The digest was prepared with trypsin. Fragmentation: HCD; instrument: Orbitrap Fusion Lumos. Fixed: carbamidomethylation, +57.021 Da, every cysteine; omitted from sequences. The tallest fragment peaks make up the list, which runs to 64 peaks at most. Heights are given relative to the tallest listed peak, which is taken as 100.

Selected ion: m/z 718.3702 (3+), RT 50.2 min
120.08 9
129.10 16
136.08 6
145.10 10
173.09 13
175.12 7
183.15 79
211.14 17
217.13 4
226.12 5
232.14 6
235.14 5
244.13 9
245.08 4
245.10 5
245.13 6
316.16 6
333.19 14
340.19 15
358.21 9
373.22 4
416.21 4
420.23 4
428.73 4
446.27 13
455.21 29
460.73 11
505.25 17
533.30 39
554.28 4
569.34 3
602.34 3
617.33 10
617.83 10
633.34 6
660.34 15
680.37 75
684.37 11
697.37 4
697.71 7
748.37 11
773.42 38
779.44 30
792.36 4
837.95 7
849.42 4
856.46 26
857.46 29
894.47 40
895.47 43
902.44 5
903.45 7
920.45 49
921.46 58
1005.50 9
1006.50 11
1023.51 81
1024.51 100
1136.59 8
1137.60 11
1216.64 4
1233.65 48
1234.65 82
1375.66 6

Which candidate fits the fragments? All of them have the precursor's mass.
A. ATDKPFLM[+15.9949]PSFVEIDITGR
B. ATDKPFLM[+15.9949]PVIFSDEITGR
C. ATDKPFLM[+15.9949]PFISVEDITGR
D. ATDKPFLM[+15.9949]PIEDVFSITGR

Option: D; peptide: ATDKPFLM[+15.9949]PIEDVFSITGR.

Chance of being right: 0.99
Labelled peaks: 120.08 [immonium F] | 145.10 [a(2)] | 173.09 [b(2)] | 175.12 [y(1)] | 183.15 [int PI-CO] | 211.14 [int PI] | 217.13 [int PF-CO] | 232.14 [y(2)] | 244.13 [int DK] | 245.08 [int ED] | 245.10 [int M[+15.9949]P] | 245.13 [int PF] | 316.16 [y(3)-NH3] | 333.19 [y(3)] | 340.19 [int PIE] | 358.21 [int PFL] | 416.21 [b(4)] | 446.27 [y(4)] | 455.21 [int PIED] | 460.73 [b(8) 2+] | 505.25 [int PFLM[+15.9949]] | 533.30 [y(5)] | 554.28 [int PIEDV] | 617.33 [y(11) 2+] | 617.83 [y(11) 2+ 13C] | 660.34 [b(6)] | 680.37 [y(6)] | 773.42 [b(7)] | 779.44 [y(7)] | 856.46 [b(8)-CH4SO] | 894.47 [y(8)] | 895.47 [y(8) 13C] | 902.44 [b(8)-H2O] | 920.45 [b(8)] | 1005.50 [y(9)-H2O] | 1023.51 [y(9)] | 1024.51 [y(9) 13C] | 1136.59 [y(10)] | 1137.60 [y(10) 13C] | 1233.65 [y(11)]